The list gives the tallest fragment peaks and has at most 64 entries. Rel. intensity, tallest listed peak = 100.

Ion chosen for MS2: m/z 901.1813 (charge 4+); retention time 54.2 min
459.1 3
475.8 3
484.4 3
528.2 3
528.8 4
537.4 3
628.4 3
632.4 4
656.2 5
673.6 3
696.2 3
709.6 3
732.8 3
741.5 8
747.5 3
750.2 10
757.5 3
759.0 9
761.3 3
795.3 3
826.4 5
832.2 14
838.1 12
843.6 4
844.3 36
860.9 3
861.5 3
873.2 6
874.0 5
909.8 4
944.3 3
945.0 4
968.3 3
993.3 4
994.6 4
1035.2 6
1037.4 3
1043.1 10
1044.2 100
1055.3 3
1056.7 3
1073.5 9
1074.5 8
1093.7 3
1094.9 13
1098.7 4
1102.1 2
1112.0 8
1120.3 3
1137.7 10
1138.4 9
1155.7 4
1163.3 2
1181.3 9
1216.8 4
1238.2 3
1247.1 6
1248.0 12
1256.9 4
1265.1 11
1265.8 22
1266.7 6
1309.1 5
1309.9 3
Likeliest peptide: DAKNQAEGTASPASSTPTAPAEKEPTAPTTESKTTE
Estimated confidence: 90%
Mods: none; Molecular formula: C148H241N41O63; Calculated monoisotopic mass: 3600.6915 Da; Explained intensity: 15%; Protein: Protein vip1 (vip1, P87216); Protein positions: 222-257; Measured neutral mass: 3600.696 Da; Order taken from the database: D1-A6, G8-S11, S15-T29, T30-E36
Annotated peaks:
628.4: b6
757.5: b7
759.0: b16(2+) or y22(3+)
795.3: y7
1073.5: b11
1074.5: b11 isotope
1137.7: y22(2+)
1181.3: y23(2+)
1216.8: y24(2+)
1265.1: y25(2+)

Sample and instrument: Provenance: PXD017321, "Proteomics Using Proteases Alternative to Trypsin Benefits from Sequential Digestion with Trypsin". Sample organism: Schizosaccharomyces pombe OY26. Fragmentation was carried out by CID, with LTQ Orbitrap Elite as the instrument. Fragment masses are of low resolution, good to about 0.5 m/z.